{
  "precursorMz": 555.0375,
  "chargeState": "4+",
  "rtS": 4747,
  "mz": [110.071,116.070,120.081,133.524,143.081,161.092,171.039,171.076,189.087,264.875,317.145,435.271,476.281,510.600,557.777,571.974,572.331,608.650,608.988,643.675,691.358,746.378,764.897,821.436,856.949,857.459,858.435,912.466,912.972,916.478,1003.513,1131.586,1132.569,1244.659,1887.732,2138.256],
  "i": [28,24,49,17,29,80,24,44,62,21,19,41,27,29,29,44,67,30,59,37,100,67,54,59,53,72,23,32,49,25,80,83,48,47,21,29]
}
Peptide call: TSTSQAIFHLQSGIC(+71.04)HLFR [high]
Calculated mass: 2216.1161 Da; Intensity explained: 67%; Backbone bonds with an ion: 12 of 18; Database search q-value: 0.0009; Source protein: Aspartate--tRNA ligase, cytoplasmic (Dars1, P15178)
Fragment assignments: 691.358: y11++, 1131.586: y9+, 161.092: a2+, 1003.513: y8+, 746.378: y5+, 572.331: y4+, 189.087: b2+, 821.436: y13++, 764.897: y12++, 856.949: y14++, 120.081: immonium F, 912.972: y15-NH3++ iso1, 1244.659: y10+, 171.076: b2-H2O+, 435.271: y3+, 912.466: y15-NH3++, 557.777: y9-NH3++, 110.071: immonium H, 916.478: y7+, 317.145: TSQ internal

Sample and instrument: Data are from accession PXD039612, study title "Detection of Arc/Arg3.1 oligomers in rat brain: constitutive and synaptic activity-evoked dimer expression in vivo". Organism(s): Rattus norvegicus. Cleaved with trypsin. Note that the data were acquired on Orbitrap Exploris 480 with HCD fragmentation.